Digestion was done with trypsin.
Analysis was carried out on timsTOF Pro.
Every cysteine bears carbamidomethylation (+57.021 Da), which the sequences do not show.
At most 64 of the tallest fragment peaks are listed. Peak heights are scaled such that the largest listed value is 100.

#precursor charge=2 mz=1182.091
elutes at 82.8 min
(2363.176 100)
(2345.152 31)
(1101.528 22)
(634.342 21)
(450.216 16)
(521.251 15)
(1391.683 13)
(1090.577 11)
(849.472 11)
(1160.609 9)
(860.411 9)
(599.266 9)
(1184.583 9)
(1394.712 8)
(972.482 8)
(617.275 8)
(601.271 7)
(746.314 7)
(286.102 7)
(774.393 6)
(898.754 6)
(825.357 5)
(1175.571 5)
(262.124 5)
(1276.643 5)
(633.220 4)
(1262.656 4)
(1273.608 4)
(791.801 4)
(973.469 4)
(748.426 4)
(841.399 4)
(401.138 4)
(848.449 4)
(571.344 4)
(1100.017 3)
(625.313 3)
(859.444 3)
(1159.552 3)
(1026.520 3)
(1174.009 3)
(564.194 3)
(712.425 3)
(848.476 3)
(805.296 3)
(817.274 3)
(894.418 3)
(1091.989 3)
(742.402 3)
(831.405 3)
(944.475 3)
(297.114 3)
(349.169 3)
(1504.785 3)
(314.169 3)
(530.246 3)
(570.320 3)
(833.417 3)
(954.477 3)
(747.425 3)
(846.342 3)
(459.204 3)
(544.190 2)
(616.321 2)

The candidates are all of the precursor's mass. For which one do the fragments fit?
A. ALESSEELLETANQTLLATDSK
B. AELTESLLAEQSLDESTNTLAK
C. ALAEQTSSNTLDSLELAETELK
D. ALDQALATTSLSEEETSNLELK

The peptide is ALESSEELLETANQTLLATDSK (A). Matched ions (b and y): 16 for A, 1 for B, 0 for C and 2 for D.

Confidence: 0.99
Peaks accounted for:
m/z 349.169: y3+
m/z 450.216: y4+
m/z 521.251: y5+
m/z 634.342: y6+
m/z 747.425: y7+
m/z 848.476: y8+
m/z 1090.577: y10+
m/z 1262.656: y12+
m/z 1391.683: y13+
m/z 1504.785: y14+
m/z 314.169: b3+
m/z 617.275: b6+
m/z 746.314: b7+
m/z 972.482: b9+
m/z 1101.528: b10+
m/z 1273.608: b12+
m/z 616.321: y6-H2O+
m/z 973.469: y18-NH3++
m/z 599.266: b6-H2O+
m/z 841.399: b8-H2O+
m/z 954.477: b9-H2O+
m/z 1184.583: b11-H2O+
m/z 2363.176: precursor+
m/z 459.204: internal SEEL